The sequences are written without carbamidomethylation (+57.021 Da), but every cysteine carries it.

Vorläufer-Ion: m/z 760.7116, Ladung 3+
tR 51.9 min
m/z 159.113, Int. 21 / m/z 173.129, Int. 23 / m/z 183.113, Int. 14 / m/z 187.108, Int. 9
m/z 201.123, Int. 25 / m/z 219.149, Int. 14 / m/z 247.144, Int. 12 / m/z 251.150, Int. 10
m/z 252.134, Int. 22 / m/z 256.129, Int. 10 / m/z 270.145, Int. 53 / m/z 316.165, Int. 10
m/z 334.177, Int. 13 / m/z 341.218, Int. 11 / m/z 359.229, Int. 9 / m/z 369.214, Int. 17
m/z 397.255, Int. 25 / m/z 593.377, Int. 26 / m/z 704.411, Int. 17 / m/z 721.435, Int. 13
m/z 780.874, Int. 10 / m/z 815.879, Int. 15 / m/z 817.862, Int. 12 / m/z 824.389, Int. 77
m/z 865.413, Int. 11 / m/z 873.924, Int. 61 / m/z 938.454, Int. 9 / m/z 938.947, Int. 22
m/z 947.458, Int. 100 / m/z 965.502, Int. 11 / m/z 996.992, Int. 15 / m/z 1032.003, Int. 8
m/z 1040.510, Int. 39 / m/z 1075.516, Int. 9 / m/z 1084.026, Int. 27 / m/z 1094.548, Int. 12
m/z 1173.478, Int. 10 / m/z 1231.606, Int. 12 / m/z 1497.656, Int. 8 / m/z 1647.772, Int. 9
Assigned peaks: y3+ +HLK at 397.255, y5+ +PV at 593.377, y6+ +Q at 721.435, y8+ +ED at 965.502, y9+ +E at 1094.548, y10+ +H at 1231.606, y13++ +NTN at 780.874, y14+ +S at 1647.772, y14++ at 824.389, y15++ +V at 873.924, y16++ +F at 947.458, y17++ +V at 996.992, y18++ +S at 1040.510, y19++ +S at 1084.026, b2+ +LS at 201.123, y6-NH3+ at 704.411, y14-NH3++ at 815.879, y15-NH3++ at 865.413, y16-H2O++ at 938.454, y16-NH3++ at 938.947, y18-NH3++ at 1032.003, y19-NH3++ at 1075.516, b2-H2O+ at 183.113, b3-H2O+ at 270.145, b4-H2O+ at 369.214, a2+ at 173.129, int SV-CO at 159.113, int SV at 187.108, int VF-CO at 219.149, int VF at 247.144, int HL at 251.150, int SVF-H2O at 316.165, int SVF at 334.177
Putative peptide: LSSVFVSNTNHEEDQPVHLK (0.99)
Chemical formula: C99H154N28O34; Mass error: -2.3 ppm; Intensity explained: 90%; Bond coverage: 13 of 19; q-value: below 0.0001; Precursor neutral mass: 2279.113 Da; Order taken from the database: N8-N10, E13-D14, P16-V17, H18-K20

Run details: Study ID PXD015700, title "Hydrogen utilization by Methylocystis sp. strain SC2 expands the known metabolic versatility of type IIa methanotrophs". organism=Methylocystis hydrogenophila. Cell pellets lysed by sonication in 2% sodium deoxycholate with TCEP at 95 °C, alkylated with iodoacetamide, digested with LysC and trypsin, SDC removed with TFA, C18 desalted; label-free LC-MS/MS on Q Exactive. The sample: strain: SC2; material: cells. Digestion enzyme: trypsin. MS used: Q Exactive.